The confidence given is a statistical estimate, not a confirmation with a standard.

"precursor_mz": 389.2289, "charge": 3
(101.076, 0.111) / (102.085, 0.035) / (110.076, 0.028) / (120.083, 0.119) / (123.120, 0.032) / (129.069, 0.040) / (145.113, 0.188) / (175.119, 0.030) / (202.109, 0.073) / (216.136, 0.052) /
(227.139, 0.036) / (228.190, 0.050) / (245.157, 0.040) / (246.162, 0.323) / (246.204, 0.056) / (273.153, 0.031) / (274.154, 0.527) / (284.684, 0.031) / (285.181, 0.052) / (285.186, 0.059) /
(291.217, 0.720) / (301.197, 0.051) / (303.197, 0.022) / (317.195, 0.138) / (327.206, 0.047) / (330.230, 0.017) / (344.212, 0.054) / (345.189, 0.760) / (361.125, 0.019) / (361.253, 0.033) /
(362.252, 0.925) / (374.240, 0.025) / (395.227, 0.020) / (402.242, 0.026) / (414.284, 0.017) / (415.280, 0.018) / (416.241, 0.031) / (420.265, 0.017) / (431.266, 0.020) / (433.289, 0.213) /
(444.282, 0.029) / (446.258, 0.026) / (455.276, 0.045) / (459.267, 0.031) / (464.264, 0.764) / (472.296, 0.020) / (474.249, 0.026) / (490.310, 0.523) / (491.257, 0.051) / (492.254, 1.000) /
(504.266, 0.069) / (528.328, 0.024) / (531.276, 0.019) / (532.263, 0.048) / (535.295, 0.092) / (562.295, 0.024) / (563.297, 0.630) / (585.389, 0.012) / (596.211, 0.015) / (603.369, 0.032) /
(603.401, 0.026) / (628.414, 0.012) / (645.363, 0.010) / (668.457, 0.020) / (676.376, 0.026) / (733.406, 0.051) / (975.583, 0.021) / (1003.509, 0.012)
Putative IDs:
#1 [iTRAQ4plex]-EAFALGAAK[iTRAQ4plex], 99%
Elemental formula: C48[13C]6H88N12[15N]2O14 | Calculated monoisotopic mass: 1164.6746 Da | Share of listed intensity explained: 75% | Bonds covered: 8 of 8 | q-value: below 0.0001 | Measured neutral mass: 1164.665 Da
Fragment assignments: F immonium 120.083, b1 274.154, y1 291.217, a2 317.195, b2 345.189, y2 362.252, y3-H2O 415.280, y3 433.289, a3 464.264, y4-H2O 472.296, b3-H2O 474.249, y4 490.310, b3 492.254, a4 535.295, b4 563.297, y5 603.401, b5 676.376, b6 733.406

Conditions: The sample comes from Acidithiobacillus ferrooxidans ATCC 53993. Sample conditions: strain: ATCC 53993; material: cells; itraq mix: control (114), adapted to 100 mM CdSO4 (115), 60 min shock in 75 mM CdSO4 (116). Proteolytic enzyme: trypsin. Data acquired on TripleTOF 5600.